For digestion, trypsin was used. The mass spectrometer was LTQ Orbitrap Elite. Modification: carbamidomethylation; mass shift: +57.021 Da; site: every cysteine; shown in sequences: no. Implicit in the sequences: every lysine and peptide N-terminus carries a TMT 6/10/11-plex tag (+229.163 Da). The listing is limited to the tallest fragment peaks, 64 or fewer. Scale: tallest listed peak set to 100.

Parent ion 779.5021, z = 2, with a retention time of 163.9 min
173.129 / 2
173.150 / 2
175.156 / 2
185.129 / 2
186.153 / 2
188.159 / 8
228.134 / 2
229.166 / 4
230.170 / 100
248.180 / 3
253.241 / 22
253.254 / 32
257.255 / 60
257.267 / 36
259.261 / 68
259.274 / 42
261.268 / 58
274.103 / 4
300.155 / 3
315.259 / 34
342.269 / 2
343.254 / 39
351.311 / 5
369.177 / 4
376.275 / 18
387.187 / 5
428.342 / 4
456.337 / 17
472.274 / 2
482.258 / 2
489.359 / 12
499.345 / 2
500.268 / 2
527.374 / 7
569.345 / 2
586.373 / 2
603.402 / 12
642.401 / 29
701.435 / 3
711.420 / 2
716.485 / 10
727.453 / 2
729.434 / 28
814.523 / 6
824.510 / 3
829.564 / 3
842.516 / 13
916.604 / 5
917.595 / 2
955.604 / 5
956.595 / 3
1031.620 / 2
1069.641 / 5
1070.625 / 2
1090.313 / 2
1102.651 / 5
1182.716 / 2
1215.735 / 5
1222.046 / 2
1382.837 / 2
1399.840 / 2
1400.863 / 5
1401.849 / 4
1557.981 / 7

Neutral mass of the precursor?
(m/z − 1.00728) × 2 = 1556.990 Da.

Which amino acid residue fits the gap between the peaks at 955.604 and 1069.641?
Peak-to-peak difference 114.037; matches asparagine (N), residue mass 114.043.

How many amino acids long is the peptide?
Number of residues: 10.

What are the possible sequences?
{"IIADSILNLK": "99%"}

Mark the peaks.
y1 (376.28), y2 (489.36), y3 (603.40), y4 (716.49), y5 (829.56), y6 (916.60), y7 (1031.62), b1 (343.25), b2 (456.34), b3 (527.37), b4 (642.40), b5 (729.43), b6 (842.52), b7 (955.60), b8 (1069.64), b9 (1182.72), y3-NH3 (586.37), b5-H2O (711.42), b6-H2O (824.51), a1 (315.26), a2 (428.34), a5 (701.44), a6 (814.52), int ADS (274.10), int IAD (300.16), int IADS (387.19), whole tag (230.17)

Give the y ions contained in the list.
y1, y2, y3, y4, y5, y6 and y7.

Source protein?
Histone deacetylase 11 (MGAL_10B059954, A0A8B6DMI9), residues 382 to 391.

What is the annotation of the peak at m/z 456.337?
m/z 456.337 is identified as b2, representing the first 2 residues (II), charge 1+.